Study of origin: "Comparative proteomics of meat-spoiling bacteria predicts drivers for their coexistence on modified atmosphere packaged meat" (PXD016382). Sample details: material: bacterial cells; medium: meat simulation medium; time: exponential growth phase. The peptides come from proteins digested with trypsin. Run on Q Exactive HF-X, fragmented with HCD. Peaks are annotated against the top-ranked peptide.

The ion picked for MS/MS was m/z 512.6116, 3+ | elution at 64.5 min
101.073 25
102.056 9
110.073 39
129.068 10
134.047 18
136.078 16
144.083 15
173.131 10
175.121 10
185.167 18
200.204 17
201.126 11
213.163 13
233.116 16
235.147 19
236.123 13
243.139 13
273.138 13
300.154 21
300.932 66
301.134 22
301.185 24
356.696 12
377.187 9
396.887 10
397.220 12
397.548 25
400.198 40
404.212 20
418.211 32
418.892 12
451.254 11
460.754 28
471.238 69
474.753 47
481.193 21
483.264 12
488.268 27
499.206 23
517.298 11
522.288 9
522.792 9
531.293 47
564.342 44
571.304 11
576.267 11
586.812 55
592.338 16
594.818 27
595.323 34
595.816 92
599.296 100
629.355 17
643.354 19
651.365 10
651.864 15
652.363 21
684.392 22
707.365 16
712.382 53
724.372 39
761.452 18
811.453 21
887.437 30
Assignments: 134.047 y1 +D, 233.116 y2 +V, 499.206 y4 +E[Cation:Al]L, 400.198 b4, 471.238 b5 +A, 236.123 b5^2, 599.296 b6 +Q, 300.154 b6^2, 712.382 b7 +L, 356.696 b7^2, 811.453 b8 +V, 595.816 b11^2 +ILE[Cation:Al], 652.363 b12^2 +L, 481.193 y4-H2O, 707.365 y6-H2O, 397.220 b8-H2O^2, 586.812 b11-H2O^2, 643.354 b12-H2O^2, 571.304 a6, 684.392 a7, 101.073 imm(Q)
ID: RGDAAQLVILELVD with an aluminium ion in place of three protons (+23.958 Da) (unlocalised) [90%]
Organism: Leuconostoc gelidum
Measured neutral mass: 1534.813 Da